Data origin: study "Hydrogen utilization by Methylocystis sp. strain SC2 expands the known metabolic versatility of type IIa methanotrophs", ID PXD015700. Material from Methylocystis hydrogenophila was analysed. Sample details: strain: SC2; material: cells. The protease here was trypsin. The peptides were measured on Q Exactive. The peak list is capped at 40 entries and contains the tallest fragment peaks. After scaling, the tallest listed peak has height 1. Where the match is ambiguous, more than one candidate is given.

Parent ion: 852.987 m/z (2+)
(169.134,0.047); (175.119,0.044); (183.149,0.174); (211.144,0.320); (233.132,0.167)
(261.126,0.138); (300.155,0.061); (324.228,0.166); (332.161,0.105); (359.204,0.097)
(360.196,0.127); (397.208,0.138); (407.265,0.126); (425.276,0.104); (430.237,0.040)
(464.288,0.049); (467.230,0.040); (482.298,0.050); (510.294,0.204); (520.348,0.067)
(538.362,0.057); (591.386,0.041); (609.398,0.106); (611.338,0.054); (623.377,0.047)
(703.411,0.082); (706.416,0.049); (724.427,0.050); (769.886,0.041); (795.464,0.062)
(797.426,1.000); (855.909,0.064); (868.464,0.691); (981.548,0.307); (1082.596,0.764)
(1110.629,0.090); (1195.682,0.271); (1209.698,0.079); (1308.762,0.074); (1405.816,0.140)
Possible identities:
#1 ADIPLITLAPAQAAPSR, probability 0.99
Protein: Formylmethanofuran dehydrogenase (EHO51_08990, A0A3G8M5J2) | Location: 294-310 | Neutral mass: 1703.959 Da
Ions assigned: 175.119 is y1, 183.149 is int(IP-CO), 211.144 is int(IP), 300.155 is b3, 324.228 is int(IPL), 359.204 is y3, 397.208 is b4, 425.276 is int(PLIT), 430.237 is y4, 482.298 is a5, 510.294 is b5, 538.362 is int(PLITL), 609.398 is int(PLITLA), 623.377 is b6, 703.411 is y14(2+), 706.416 is b7-H2O, 724.427 is b7, 797.426 is y8, 868.464 is y9, 981.548 is y10, 1082.596 is y11, 1195.682 is y12, 1308.762 is y13, 1405.816 is y14